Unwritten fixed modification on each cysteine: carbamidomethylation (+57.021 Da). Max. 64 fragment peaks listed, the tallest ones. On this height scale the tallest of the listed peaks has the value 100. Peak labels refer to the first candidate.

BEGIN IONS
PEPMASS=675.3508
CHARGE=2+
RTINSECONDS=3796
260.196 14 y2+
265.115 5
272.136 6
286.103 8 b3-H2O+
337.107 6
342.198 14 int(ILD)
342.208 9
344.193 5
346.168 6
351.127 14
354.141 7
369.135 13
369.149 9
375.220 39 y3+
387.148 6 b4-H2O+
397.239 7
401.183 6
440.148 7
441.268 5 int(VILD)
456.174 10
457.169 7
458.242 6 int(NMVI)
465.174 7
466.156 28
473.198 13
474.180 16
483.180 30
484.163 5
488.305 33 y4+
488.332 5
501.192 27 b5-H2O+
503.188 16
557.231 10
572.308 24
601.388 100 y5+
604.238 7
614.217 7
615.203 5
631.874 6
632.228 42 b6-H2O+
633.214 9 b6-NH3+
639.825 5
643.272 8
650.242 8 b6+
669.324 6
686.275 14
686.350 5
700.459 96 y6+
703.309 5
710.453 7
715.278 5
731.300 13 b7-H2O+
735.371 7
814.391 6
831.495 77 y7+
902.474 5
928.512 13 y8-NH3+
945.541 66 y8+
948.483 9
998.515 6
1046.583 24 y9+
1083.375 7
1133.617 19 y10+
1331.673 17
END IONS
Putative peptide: ESSTNMVILDIK [99%]
Modifications: none; Calculated mass: 1348.6908 Da; Precursor error: -2.8 ppm; Explained intensity: 60%; Cleavages seen: 9 of 11; Precursor neutral mass: 1348.687 Da

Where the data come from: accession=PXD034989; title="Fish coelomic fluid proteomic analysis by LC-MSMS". Digestion of the proteins employed trypsin. Analysis was carried out on timsTOF Pro.